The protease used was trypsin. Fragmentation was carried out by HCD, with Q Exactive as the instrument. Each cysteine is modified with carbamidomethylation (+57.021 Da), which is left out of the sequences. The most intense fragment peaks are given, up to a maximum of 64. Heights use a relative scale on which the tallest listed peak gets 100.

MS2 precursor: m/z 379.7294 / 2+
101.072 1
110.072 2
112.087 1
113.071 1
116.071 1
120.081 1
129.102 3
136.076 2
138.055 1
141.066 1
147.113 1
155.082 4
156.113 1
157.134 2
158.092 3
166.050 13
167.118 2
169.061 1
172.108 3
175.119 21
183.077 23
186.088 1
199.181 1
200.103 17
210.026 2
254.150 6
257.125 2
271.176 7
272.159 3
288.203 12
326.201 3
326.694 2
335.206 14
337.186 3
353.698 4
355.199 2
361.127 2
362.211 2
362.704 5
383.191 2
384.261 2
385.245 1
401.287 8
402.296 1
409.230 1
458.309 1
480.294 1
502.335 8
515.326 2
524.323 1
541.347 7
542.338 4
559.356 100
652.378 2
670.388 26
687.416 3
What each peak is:
175.12	y1
288.20	y2
401.29	y3
502.34	y4
559.36	y5
687.42	y6
200.10	b2
257.13	b3
158.09	y1-NH3
271.18	y2-NH3
384.26	y3-NH3
541.35	y5-H2O
670.39	y6-NH3
335.21	y6-H2O^2+
183.08	b2-NH3
172.11	a2
186.09	int QG
254.15	int GTL-H2O
272.16	int GTL
385.25	int GTLI
101.07	immonium Q
112.09	immonium R-NH3
Peptide: AQGTLIR [0.99]
Bonds covered: 6 of 6
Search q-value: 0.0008
Neutral mass: 757.444 Da
Residues whose order the peaks leave open: none